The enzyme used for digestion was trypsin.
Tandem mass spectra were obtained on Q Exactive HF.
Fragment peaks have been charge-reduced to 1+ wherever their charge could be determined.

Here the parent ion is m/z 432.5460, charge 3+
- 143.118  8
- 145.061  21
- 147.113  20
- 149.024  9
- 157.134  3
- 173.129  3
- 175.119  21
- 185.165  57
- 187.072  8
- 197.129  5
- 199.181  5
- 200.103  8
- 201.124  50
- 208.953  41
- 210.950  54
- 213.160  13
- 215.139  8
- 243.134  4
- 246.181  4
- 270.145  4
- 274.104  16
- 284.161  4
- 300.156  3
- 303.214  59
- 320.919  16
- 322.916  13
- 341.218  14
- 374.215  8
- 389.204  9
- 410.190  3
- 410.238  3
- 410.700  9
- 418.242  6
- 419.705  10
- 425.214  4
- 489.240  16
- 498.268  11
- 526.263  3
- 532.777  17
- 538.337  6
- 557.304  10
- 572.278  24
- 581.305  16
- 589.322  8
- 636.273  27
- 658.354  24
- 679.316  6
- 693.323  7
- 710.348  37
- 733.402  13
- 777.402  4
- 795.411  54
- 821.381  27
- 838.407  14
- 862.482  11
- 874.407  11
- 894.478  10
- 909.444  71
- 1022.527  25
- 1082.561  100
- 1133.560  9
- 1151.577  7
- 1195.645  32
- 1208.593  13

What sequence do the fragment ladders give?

Since the precursor at m/z 432.5460 has charge 3+, its neutral mass is 1294.616 Da.

y series read C-terminus first; origin at water plus a proton (19.018):
y1 175.119: +156.101 = R
y2 303.214: +128.095 = K
y3 418.242: +115.028 = D
y4 581.305: +163.063 = Y
y5 710.348: +129.043 = E
y6 838.407: +128.059 = Q
y7 909.444: +71.037 = A
y8 1022.527: +113.083 = L/I
y9 1151.577: +129.050 = E
y10 1208.593: +57.016 = G
Spacing between the final y ion and MH+: 87.03 = S

Starting from a proton (1.007), the b series reads from the N-terminus:
b2 145.061: +144.054 = tentatively G + S, order unknown
b3 274.104: +129.043 = E

SGELAQEYDKR, calculated mass 1294.615 Da, is the peptide that was matched. The mass differences alone cannot distinguish L from I.

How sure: near certain
Fragment matches: 145.061 is b2, 175.119 is y1, 274.104 is b3, 300.156 is GEL internal, 303.214 is y2, 410.700 is y6-H2O^2+, 418.242 is y3, 419.705 is y6^2+, 581.305 is y4, 693.323 is y5-NH3, 710.348 is y5, 821.381 is y6-NH3, 838.407 is y6, 909.444 is y7, 1022.527 is y8, 1133.560 is y9-H2O, 1151.577 is y9, 1208.593 is y10